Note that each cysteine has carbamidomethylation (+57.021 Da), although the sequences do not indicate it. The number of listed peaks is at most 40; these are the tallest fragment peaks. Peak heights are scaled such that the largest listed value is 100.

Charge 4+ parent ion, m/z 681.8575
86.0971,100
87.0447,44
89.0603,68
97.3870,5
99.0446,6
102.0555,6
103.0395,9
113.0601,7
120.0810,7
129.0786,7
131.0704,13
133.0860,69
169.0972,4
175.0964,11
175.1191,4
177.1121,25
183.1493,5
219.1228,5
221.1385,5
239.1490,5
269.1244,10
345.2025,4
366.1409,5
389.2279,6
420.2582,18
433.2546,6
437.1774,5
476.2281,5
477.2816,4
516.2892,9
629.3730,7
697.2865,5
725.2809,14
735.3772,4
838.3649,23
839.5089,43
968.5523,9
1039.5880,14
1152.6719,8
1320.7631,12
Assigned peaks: y1 = 175.1191 | y4 = 516.2892 | y5 = 629.3730 | y7 = 839.5089 | y7²⁺ = 420.2582 | y8 = 968.5523 | y9 = 1039.5880 | y10 = 1152.6719 | y12 = 1320.7631 | b6 = 725.2809 | b7 = 838.3649 | a6 = 697.2865 | internal PA = 169.0972 | internal PGN = 269.1244 | imm. L/I = 86.0971 | imm. E = 102.0555
Candidate peptides:
1. M[+15.9949]EYDGILIAGGPGNPALAEPLIQNVR (prob. 90%)
Mods: oxidation on M1
Calculated monoisotopic mass: 2723.3953 Da
Share of listed intensity explained: 46%
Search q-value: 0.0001
Protein match: Carbamoyl-phosphate synthase [ammonia], mitochondrial (CPS1, P31327)
Protein positions: 254-279
Taxon: Homo sapiens
Stretches of unproven order: M1-I6, I8-N14, P15-A16, P20-L21, Q23-V25

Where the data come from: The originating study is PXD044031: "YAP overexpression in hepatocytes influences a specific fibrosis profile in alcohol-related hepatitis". Sample from Homo sapiens. Sample details: material: liver tissue; extract: insoluble fraction (RIPA pellet re-extraction). The proteins underwent trypsin digestion. MS2 spectra: HCD, acquired on Q Exactive Plus.